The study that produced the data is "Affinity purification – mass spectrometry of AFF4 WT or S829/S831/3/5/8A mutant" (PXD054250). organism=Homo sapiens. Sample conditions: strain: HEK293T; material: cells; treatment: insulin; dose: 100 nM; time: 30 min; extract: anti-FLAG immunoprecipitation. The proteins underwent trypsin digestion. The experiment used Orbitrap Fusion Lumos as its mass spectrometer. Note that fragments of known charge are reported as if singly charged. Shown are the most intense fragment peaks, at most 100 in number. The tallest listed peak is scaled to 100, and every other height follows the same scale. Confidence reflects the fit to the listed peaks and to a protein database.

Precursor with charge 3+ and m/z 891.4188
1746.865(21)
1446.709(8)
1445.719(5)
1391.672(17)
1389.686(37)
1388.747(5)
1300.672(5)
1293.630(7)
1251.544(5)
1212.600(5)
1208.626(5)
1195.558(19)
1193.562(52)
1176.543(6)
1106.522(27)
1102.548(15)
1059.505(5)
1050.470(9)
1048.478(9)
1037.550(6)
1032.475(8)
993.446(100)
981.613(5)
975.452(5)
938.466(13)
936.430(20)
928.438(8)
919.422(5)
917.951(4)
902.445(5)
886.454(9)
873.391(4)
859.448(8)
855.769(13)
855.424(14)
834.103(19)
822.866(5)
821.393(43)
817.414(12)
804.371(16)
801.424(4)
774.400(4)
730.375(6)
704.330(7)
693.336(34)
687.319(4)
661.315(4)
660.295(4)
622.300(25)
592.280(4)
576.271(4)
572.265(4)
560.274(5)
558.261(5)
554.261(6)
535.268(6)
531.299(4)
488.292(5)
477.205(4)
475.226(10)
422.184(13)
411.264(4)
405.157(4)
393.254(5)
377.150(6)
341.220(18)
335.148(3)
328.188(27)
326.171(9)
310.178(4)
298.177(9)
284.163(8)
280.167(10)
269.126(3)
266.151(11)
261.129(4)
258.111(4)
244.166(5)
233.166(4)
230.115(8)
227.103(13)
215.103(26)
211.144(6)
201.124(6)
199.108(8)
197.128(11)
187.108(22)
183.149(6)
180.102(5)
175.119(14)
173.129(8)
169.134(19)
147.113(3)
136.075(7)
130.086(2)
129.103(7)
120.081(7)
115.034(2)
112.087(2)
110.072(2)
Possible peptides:
1) DVVM[+15.9949]TQT[+79.9663]PLSLPVSLGDQASISC[+57.0215]R at M+2 - tentative, 40%
2) DVVM[+15.9949]T[+79.9663]Q[+0.9840]TPLSLPVSLGDQASISC[+57.0215]R at M+1 - doubtful, 30%
3) DVVM[+15.9949]T[+79.9663]QTPLSLPVSLGDQASISC[+57.0215]R at M+2 - doubtful, 15%
4) DVVM[+15.9949]TQTPLS[+79.9663]LPVSLGDQASISC[+57.0215]R at M+2 - doubtful, 10%
Precursor neutral mass: 2671.235 Da (M+2 peak)
What each peak is (top candidate): [(993.446, "y(9)"), (1193.562, "y(11)"), (821.393, "y(7)"), (1389.686, "y(13)"), (693.336, "y(6)"), (1106.522, "y(10)"), (215.103, "b(2)"), (622.300, "y(5)"), (187.108, "a(2)"), (936.430, "y(8)"), (169.134, "internal PV-28"), (804.371, "y(7)-17"), (175.119, "y(1)"), (422.184, "y(3)"), (197.128, "internal PV"), (266.151, "internal PVS-18"), (280.167, "internal PLS-18"), (298.177, "internal PLS"), (230.115, "internal TQ"), (284.163, "internal PVS"), (173.129, "internal LS-28"), (535.268, "y(4)"), (211.144, "internal PL"), (1176.543, "y(11)-17"), (183.149, "internal PL-28"), (377.150, "internal M[+15.9949]TQ"), (201.124, "internal LS"), (411.264, "internal PLSL"), (405.157, "y(3)-17"), (335.148, "y(2)"), (112.087, "immonium R-17")]